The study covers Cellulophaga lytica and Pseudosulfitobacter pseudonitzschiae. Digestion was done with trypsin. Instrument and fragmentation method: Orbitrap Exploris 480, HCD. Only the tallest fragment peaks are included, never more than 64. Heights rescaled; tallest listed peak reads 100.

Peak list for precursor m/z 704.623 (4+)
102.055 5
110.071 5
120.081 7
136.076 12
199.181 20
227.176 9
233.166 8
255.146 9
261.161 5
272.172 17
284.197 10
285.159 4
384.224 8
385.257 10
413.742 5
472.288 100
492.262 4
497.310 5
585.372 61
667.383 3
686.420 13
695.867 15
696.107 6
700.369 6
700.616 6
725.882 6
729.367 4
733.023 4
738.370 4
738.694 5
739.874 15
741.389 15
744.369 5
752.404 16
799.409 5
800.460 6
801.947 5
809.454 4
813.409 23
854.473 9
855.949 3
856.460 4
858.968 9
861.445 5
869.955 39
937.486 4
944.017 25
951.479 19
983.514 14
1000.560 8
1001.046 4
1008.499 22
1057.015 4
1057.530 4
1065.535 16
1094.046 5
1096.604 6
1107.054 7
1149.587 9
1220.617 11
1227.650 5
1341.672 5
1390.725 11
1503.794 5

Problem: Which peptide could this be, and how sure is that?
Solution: ILRDENLELMNHFLYNNTLSIPR, probability 99%

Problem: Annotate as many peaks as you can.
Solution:
mz,ion
472.288,y4+
585.372,y5+
869.955,b14++
813.409,b13++
1008.499,b16++
199.181,a2+
951.479,b15++
272.172,y2+
1065.535,b17++
741.389,b6+
739.874,b12++
983.514,b8+
686.420,y6+
136.076,Y immonium
385.257,y3+
255.146,y2-NH3+
227.176,b2+
854.473,b7+
233.166,internal FL-CO
1107.054,b18-H2O++
120.081,F immonium
800.460,y7+
700.616,precursor-NH3++++ M+1
700.369,precursor-NH3++++
1096.604,b9+
744.369,b18+++
102.055,E immonium
1341.672,b11+
861.445,b14-NH3++
110.071,H immonium
261.161,internal FL
1227.650,b10+
492.262,b8++
1057.015,b17-NH3++

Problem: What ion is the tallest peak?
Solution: Ion y4+ is the peak at m/z 472.288: the last 4 residues (SIPR), charge 1+.

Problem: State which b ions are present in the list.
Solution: b2, b6, b7, b8, b9, b10, b11, b12, b13, b14, b15, b16, b17 and b18.